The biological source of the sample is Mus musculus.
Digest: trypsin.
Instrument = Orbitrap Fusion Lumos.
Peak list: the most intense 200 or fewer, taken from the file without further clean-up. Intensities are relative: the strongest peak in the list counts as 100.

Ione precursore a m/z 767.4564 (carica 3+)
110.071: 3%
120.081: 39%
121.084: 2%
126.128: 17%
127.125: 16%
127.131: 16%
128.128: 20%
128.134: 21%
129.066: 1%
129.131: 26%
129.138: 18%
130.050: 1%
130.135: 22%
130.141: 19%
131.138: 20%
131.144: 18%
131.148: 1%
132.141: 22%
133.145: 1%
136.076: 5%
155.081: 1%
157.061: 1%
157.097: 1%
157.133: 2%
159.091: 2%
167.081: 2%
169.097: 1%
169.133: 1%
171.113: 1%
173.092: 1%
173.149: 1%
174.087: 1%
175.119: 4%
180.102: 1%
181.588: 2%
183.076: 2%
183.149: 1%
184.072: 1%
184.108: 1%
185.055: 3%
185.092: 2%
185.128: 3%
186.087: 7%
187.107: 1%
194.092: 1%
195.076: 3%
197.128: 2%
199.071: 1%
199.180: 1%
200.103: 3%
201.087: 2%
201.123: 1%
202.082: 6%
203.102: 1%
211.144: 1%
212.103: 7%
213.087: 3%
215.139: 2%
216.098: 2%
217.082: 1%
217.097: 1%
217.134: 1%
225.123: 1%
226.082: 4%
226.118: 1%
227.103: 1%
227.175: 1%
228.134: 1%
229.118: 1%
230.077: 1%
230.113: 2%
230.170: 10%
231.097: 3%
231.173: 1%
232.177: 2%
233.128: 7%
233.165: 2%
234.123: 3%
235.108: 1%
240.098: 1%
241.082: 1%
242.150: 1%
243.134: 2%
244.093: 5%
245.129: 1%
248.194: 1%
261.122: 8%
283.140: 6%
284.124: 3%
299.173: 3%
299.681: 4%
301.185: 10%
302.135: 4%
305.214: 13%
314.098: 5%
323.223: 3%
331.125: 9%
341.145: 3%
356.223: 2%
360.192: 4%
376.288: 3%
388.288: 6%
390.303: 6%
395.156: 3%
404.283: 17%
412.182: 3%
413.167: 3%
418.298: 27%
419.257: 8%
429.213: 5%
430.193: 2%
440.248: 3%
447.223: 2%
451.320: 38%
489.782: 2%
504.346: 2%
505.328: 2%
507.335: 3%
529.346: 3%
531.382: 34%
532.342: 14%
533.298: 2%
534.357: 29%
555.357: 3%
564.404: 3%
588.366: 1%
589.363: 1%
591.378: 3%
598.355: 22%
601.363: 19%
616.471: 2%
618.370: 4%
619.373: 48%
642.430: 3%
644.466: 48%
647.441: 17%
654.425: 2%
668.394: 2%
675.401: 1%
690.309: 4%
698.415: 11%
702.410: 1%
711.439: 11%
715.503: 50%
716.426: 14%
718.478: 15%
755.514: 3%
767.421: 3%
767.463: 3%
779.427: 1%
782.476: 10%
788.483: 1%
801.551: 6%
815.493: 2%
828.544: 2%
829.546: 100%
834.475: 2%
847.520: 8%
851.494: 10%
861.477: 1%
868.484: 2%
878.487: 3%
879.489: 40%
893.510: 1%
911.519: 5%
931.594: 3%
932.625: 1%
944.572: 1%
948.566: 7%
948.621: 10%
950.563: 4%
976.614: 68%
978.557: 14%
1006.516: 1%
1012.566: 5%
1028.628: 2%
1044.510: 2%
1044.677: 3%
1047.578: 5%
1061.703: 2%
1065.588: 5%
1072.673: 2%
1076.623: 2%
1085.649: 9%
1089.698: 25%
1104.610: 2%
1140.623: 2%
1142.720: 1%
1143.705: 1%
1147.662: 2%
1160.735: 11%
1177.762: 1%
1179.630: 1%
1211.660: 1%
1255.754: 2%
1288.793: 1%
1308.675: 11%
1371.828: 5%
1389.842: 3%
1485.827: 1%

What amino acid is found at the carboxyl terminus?
Lysine, written K.

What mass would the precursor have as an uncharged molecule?
2299.347 Da, the result of (m/z minus 1.00728) times 3.

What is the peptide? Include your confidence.
(+304.21)-ILLANFLAQTEALM(+15.99)K(+304.21) (confidence 99%)

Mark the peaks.
829.55 = b_5, 976.61 = b_6, 715.50 = b_4, 644.47 = b_3, 120.08 = immonium F, 451.32 = y_1, 531.38 = b_2, 534.36 = y_2-CH4SO, 418.30 = b_1, 129.13 = reporter, 1089.70 = b_7, 598.36 = y_2, 130.14 = reporter, 132.14 = reporter, 128.13 = reporter, 131.14 = reporter, 128.13 = reporter, 130.14 = reporter, 129.14 = reporter, 131.14 = reporter, 647.44 = y_3-CH4SO, 126.13 = reporter, 127.13 = reporter, 127.13 = reporter, 718.48 = y_4-CH4SO, 305.21 = cleaved tag, 711.44 = y_3, 1160.74 = b_8, 782.48 = y_4, 948.62 = a_6, 847.52 = y_5-CH4SO, 212.10 = internal-QT-H2O, 948.57 = y_6-CH4SO, 186.09 = internal-AN, 390.30 = a_1, 801.55 = a_5, 911.52 = y_5, 1012.57 = y_6, 1371.83 = b_10-H2O, 302.14 = internal-TEA, 299.68 = y_2^2+, 185.13 = internal-LA, 200.10 = internal-AQ, 231.10 = internal-TE, 213.09 = internal-TE-H2O, 284.12 = internal-TEA-H2O, 1389.84 = b_10, 299.17 = internal-LAN, 1061.70 = a_7, 157.13 = internal-LA-CO, 121.08 = immonium F isotope, 430.19 = internal-AQTE, 1147.66 = y_8-CH4SO, 230.11 = internal-QT, 1076.62 = y_7-CH4SO, 356.22 = y_3^2+, 1072.67 = b_7-NH3, 616.47 = a_3, 201.09 = internal-EA, 1140.62 = y_7, 183.08 = internal-EA-H2O, 1142.72 = b_8-H2O, 1143.71 = b_8-NH3, 227.18 = internal-LL, 893.51 = y_5-H2O, 203.10 = internal-TE-CO, 1288.79 = b_9, 1211.66 = y_8, 133.15 = reporter, 199.18 = internal-LL-CO, 173.09 = internal-EA-CO, 131.15 = reporter
Looks chimeric with: (+304.21)-VPSQVNDGLGC(+57.02)LIILLQR [z=3] - 175.12 = y_1, 529.35 = y_4, 588.37 = b_3, 642.43 = y_5, 716.43 = b_4, 755.51 = y_6, 815.49 = b_5, 1028.63 = y_8, 1085.65 = y_9, 1255.75 = y_11